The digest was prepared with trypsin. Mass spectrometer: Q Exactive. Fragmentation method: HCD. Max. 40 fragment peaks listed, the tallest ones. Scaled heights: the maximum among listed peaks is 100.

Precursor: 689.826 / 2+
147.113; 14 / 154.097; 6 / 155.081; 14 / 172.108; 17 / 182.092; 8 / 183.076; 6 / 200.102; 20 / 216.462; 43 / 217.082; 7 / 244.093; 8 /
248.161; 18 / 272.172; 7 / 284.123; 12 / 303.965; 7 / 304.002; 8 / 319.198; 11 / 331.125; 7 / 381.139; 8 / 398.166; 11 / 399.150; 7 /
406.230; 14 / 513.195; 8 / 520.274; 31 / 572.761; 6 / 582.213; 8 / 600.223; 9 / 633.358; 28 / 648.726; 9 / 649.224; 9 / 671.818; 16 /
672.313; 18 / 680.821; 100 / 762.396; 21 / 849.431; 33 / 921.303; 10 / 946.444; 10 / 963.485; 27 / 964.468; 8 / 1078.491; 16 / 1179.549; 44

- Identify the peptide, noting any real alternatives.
  * QATDNSEINSATK [very high]

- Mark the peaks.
  147.113  y1
248.161  y2
319.198  y3
406.230  y4
520.274  y5
633.358  y6
762.396  y7
849.431  y8
963.485  y9
1078.491  y10
1179.549  y11
200.102  b2
946.444  y9-17
182.092  b2-18
183.076  b2-17
284.123  b3-17
398.166  b4-18
399.150  b4-17
513.195  b5-17
600.223  b6-17
172.108  a2
680.821  prec-18^2+
217.082  TD internal
331.125  TDN internal

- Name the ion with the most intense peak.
  m/z 680.821: prec-18^2+, the whole peptide after loss of water.